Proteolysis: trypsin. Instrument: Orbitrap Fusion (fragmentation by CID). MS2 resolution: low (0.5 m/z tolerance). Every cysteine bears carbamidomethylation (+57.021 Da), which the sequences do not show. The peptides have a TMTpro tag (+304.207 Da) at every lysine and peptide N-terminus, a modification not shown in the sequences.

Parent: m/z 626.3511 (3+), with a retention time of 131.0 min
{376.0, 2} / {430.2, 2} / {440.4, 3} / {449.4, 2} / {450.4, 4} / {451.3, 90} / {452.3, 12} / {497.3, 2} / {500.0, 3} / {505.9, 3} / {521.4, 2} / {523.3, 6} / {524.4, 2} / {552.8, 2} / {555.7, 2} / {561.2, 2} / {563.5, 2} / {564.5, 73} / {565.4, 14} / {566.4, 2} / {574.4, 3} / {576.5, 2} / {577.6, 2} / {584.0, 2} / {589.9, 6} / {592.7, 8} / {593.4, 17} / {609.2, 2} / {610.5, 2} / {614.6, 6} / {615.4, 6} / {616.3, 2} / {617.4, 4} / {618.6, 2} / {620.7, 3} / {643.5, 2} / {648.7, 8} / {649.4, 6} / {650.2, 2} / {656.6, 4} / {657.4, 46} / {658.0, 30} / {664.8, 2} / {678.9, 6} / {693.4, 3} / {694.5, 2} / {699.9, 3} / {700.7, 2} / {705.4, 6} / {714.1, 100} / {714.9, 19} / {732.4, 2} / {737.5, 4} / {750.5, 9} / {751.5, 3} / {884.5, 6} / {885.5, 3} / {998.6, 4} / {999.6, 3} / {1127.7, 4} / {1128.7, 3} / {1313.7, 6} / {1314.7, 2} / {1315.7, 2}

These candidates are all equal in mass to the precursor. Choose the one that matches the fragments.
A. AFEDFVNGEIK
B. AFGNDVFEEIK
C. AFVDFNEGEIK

Best fit: C

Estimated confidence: firm, 99%
Ions assigned:
440.4: y5(2+)
451.3: y1
452.3: y1+i
500.0: b6(2+)
523.3: b2
524.4: b2+i
564.5: y2
565.4: y2+i
584.0: b8-18(2+)
592.7: b8(2+)
648.7: b9-18(2+)
657.4: b9(2+)
693.4: y3
714.1: b10(2+)
737.5: b4
750.5: y4
884.5: b5
885.5: b5+i
998.6: b6
999.6: b6+i
1127.7: b7
1128.7: b7+i
1313.7: b9
1314.7: b9+i